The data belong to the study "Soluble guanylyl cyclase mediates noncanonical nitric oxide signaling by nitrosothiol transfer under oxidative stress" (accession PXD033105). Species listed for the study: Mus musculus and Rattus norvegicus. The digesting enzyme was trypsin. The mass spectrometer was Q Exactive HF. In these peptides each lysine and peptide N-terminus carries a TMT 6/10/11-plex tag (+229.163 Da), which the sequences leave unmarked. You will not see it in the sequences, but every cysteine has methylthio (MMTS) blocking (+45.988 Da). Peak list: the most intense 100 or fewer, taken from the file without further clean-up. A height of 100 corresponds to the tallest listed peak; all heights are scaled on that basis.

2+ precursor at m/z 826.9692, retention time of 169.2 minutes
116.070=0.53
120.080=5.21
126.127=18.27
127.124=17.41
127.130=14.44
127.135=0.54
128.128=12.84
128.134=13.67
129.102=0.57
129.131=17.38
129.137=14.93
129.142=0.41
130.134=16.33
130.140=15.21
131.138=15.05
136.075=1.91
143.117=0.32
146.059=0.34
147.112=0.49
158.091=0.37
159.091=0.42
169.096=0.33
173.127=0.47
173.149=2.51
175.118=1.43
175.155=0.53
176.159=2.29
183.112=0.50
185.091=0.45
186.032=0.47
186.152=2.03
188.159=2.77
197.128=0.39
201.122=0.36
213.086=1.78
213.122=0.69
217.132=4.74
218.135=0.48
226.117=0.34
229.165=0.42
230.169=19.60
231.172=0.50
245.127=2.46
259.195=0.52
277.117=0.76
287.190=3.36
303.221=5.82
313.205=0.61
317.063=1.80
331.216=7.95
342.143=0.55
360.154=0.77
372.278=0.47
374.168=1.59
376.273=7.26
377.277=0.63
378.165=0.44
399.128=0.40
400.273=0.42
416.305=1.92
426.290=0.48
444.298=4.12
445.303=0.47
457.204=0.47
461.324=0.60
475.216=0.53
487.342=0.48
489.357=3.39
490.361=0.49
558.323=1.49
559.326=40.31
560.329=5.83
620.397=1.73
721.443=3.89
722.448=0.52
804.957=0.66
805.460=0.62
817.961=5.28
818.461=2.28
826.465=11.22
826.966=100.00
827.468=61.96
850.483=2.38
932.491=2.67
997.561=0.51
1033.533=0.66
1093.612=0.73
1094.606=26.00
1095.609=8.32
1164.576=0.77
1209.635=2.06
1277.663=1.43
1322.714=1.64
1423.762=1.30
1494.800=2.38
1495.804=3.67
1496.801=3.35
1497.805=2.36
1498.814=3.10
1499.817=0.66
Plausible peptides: {"TLDPFETMLK": "secure"}
Modifications: only the fixed ones | Calculated monoisotopic mass: 1651.9261 Da | Matched intensity: 89% | Backbone bonds with an ion: 9 of 9 | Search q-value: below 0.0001 | Observed mass: 1651.924 Da
Interpreted peaks: 120.080 imm F | 126.127 reporter | 127.124 reporter | 127.130 reporter | 127.135 reporter | 128.128 reporter | 128.134 reporter | 129.131 reporter | 129.137 reporter | 129.142 reporter | 130.134 reporter | 130.140 reporter | 131.138 reporter | 185.091 internal-DP-28 | 213.086 internal-DP | 217.132 internal-PF-28 | 218.135 internal-PF-28 isotope | 230.169 intact tag | 231.172 intact tag isotope | 245.127 internal-PF | 277.117 internal-FE | 303.221 a1 | 331.216 b1 | 360.154 internal-DPF | 374.168 internal-PFE | 376.273 y1 | 377.277 y1 isotope | 378.165 internal-FET | 416.305 a2 | 426.290 b2-18 | 444.298 b2 | 445.303 b2 isotope | 475.216 internal-PFET | 489.357 y2 | 490.361 y2 isotope | 559.326 b3 | 560.329 b3 isotope | 620.397 y3 | 721.443 y4 | 722.448 y4 isotope | 817.961 parent-18^2+ | 818.461 parent-18^2+ isotope | 826.966 parent^2+ | 827.468 parent^2+ isotope | 850.483 y5 | 932.491 b6 | 997.561 y6 | 1033.533 b7 | 1094.606 y7 | 1095.609 y7 isotope | 1164.576 b8 | 1209.635 y8 | 1277.663 b9 | 1322.714 y9